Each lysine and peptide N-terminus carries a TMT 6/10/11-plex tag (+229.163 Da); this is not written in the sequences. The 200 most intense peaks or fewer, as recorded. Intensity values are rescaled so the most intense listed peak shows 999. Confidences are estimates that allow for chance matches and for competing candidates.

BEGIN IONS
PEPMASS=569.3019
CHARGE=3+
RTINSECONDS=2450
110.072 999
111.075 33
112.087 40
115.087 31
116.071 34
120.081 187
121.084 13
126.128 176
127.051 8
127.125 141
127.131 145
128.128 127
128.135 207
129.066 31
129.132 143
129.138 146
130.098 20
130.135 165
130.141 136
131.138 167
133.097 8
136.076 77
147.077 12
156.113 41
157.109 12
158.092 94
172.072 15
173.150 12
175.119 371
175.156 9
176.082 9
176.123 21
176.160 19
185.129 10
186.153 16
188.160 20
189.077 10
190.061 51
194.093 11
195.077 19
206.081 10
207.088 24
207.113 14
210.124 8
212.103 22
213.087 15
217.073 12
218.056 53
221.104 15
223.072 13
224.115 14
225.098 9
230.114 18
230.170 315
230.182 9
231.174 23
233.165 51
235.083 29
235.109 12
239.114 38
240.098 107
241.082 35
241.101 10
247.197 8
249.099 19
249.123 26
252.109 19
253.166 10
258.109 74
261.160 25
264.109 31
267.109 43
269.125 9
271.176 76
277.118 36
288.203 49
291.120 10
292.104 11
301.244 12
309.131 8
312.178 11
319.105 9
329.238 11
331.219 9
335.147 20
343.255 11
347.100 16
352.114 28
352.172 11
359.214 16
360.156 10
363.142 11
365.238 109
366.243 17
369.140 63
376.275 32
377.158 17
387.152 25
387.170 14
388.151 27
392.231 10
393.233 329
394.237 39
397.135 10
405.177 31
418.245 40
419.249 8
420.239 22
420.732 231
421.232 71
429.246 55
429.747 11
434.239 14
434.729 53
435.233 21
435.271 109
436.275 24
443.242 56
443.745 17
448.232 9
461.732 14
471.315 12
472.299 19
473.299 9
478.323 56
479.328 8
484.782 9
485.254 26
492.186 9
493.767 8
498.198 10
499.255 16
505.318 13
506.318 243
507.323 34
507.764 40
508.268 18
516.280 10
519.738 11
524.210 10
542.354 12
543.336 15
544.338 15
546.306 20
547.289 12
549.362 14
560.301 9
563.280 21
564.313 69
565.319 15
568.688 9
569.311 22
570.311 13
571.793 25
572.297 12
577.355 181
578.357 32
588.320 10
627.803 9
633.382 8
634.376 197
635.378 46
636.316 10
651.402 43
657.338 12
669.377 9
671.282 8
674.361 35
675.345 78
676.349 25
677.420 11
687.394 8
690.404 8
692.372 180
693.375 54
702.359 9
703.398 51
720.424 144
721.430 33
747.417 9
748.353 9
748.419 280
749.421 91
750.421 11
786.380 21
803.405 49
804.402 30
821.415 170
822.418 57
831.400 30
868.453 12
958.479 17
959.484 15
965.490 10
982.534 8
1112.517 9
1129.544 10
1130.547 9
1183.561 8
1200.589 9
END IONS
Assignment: YLAGNHEQEFLR
How sure: very high, 99%
Not ruled out: none close
Intensity explained: 80% | Precursor neutral mass: 1704.884 Da | Specificity: one end was not made by the enzyme | Residues whose order the peaks leave open: none
Fragment assignments: 175.119 y(1) +R | 288.203 y(2) +L | 435.271 y(3) +F | 564.313 y(4) +E | 692.372 y(5) +Q | 821.415 y(6) +E | 958.479 y(7) +H | 1129.544 y(9) +GN | 657.338 y(11)²⁺ +LA | 393.233 b(1) +Y | 506.318 b(2) +L | 577.355 b(3) +A | 634.376 b(4) +G | 748.419 b(5) +N | 443.242 b(6)²⁺ +H | 507.764 b(7)²⁺ +E | 571.793 b(8)²⁺ +Q | 636.316 b(9)²⁺ +E | 157.109 y(1)-H2O | 158.092 y(1)-NH3 | 271.176 y(2)-NH3 | 418.245 y(3)-NH3 | 546.306 y(4)-H2O | 547.289 y(4)-NH3 | 674.361 y(5)-H2O | 675.345 y(5)-NH3 | 803.405 y(6)-H2O | 1112.517 y(9)-NH3 | 868.453 b(6)-NH3 | 434.239 b(6)-H2O²⁺ | 434.729 b(6)-NH3²⁺ | 499.255 b(7)-NH3²⁺ | 563.280 b(8)-NH3²⁺ | 627.803 b(9)-NH3²⁺ | 365.238 a(1) | 478.323 a(2) | 549.362 a(3) | 720.424 a(5) | 129.066 int. AG | 172.072 int. GN | 185.129 int. LA | 224.115 int. NH-CO | 230.114 int. EQ-CO | 233.165 int. FL-CO | 239.114 int. HE-CO | 240.098 int. EQ-H2O | 249.099 int. HE-H2O | 249.123 int. EF-CO | 252.109 int. NH | 258.109 int. EQ | 261.160 int. FL | 267.109 int. HE | 277.118 int. EF | 309.131 int. GNH | 369.140 int. EQE-H2O | 387.152 int. EQE | 405.177 int. QEF | 524.210 int. HEQE | 110.072 imm H | 112.087 imm R-NH3 | 120.081 imm F | 136.076 imm Y | 230.170 cleaved tag | 126.128 reporter | 127.125 reporter | 127.131 reporter | 128.128 reporter | 128.135 reporter | 129.132 reporter | 129.138 reporter | 130.135 reporter | 130.141 reporter | 131.138 reporter | 111.075 imm H+i | 121.084 imm F+i | 176.123 y(1)+i | 231.174 cleaved tag+i | 241.101 int. EQ-H2O+i | 366.243 a(1)+i | 394.237 b(1)+i | 419.249 y(3)-NH3+i | 435.233 b(6)-NH3²⁺+i | 436.275 y(3)+i | 443.745 b(6)²⁺+i | 479.328 a(2)+i | 507.323 b(2)+i | 508.268 b(7)²⁺+i | 565.319 y(4)+i | 572.297 b(8)²⁺+i | 578.357 b(3)+i | 635.378 b(4)+i | 676.349 y(5)-NH3+i | 693.375 y(5)+i | 721.430 a(5)+i | 749.421 b(5)+i | 750.421 b(5)+2i | 804.402 y(6)-H2O+i | 822.418 y(6)+i | 959.484 y(7)+i | 1130.547 y(9)+i

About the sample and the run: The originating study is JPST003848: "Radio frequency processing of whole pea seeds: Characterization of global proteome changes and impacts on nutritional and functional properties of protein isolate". Sample origin: Lathyrus oleraceus subsp. oleraceus. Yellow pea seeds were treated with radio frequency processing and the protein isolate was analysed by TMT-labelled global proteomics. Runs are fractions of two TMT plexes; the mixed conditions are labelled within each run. Experimental condition: material: seed protein isolate. The digestion used trypsin. The instrument was Q Exactive, and the fragmentation method was HCD.